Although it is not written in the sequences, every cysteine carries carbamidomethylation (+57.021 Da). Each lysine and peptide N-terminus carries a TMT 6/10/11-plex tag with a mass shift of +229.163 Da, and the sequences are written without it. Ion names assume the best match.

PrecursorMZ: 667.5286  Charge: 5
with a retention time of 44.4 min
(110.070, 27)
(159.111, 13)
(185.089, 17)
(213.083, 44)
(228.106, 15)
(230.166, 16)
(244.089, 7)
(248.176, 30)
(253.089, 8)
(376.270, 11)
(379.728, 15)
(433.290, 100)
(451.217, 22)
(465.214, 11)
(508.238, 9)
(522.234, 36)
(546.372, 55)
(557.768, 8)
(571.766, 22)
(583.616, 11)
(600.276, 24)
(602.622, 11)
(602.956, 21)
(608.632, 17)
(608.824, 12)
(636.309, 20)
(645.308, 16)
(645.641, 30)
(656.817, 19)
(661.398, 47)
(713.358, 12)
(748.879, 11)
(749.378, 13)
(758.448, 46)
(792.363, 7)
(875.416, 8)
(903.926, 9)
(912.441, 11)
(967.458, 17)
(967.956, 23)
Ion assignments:
mz,ion
110.070,imm H
185.089,internal PD-CO
213.083,internal PD
230.166,whole tag
244.089,internal NE
253.089,internal HD
376.270,y1
379.728,y5 2+
433.290,y2
465.214,b6 2+
522.234,b7 2+
546.372,y3
571.766,b8 2+
583.616,b14 3+
600.276,b9 2+
602.622,b15 3+
602.956,b15 3+ iso1
645.308,b16 3+
645.641,b16 3+ iso1
656.817,b10 2+
661.398,y4
713.358,b11 2+
748.879,b12 2+
749.378,b12 2+ iso1
758.448,y5
792.363,b5
967.458,b16 2+
967.956,b16 2+ iso1
Proposed peptide: SVESCHNVGLLAHDGQVNEDGQPDLGK [high]
Modified residues: only the fixed ones; Monoisotopic mass: 3332.6461 Da; Mass error: -11.8 ppm; Matched intensity: 80%; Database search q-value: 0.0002; Protein: Cytochrome c oxidase assembly factor 7 (Coa7, Q921H9); Position in protein: 107-133; Protein's organism: Mus musculus

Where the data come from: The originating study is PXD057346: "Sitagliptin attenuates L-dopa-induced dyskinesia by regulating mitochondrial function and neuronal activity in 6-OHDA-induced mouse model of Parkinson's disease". Origin (species): Mus musculus. Cleaved with trypsin. Instrument: Orbitrap Exploris 240 (fragmentation by HCD).